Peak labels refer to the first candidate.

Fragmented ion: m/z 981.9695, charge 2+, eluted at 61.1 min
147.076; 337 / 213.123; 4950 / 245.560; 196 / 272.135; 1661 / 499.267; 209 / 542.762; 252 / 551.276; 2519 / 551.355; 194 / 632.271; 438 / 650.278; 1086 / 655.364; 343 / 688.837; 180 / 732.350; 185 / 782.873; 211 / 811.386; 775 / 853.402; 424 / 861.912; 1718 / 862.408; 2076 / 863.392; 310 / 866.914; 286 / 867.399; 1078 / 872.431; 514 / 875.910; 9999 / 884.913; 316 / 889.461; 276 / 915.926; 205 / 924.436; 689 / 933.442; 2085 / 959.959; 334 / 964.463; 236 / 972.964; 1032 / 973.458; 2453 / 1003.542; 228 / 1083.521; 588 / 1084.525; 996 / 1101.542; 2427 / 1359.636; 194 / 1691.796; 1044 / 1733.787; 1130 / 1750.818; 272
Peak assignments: b15^2+ at 875.910 | y2 at 213.123 | b9^2+ at 551.276 | prec-NH3^2+ at 973.458 | b9 at 1101.542 | b2 at 272.135 | b15-NH3 at 1733.787 | b15-NH3^2+ at 867.399 | y15 at 1691.796 | prec-H2O^2+ at 972.964 | b9-NH3 at 1084.525 | b14^2+ at 811.386 | b16^2+ at 924.436 | b9-H2O at 1083.521 | b7-NH3 at 872.431 | b5 at 655.364 | b15-H2O^2+ at 866.914 | b7 at 889.461 | b15 at 1750.818 | b9-NH3^2+ at 542.762 | b13^2+ at 782.873 | b4 at 499.267 | b16-NH3^2+ at 915.926 | b11-NH3 at 1359.636 | b12^2+ at 732.350 | b11^2+ at 688.837
Proposed peptide: RDLNRSFPDQFSTGEPP, probability 99%
PTMs: none
Share of listed intensity explained: 78%
Protein: Carboxypeptidase D (CPD, O75976)
Position in protein: 214-230
Taxon: Homo sapiens
Observed mass: 1961.924 Da
Order not fixed by the main ion series: R1-D2, L3-N4, S6-F7, P8-D9, Q10-F11

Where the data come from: The analysed material came from Homo sapiens. HLA class II DQB1*06:03:DQA1*01:03 proteins were purified from two EBV-transformed B cell lines and their bound peptides were identified by LC-MS/MS. The question is which HLA class I derived peptides are presented, in a line strongly reactive to a patient serum versus a weakly reactive one. Sample conditions: material: EBV-transformed B cell line, HLA-DQ peptidome. Data were acquired on peptides that had not been treated with a protease. Recorded with HCD fragmentation (instrument: Q Exactive).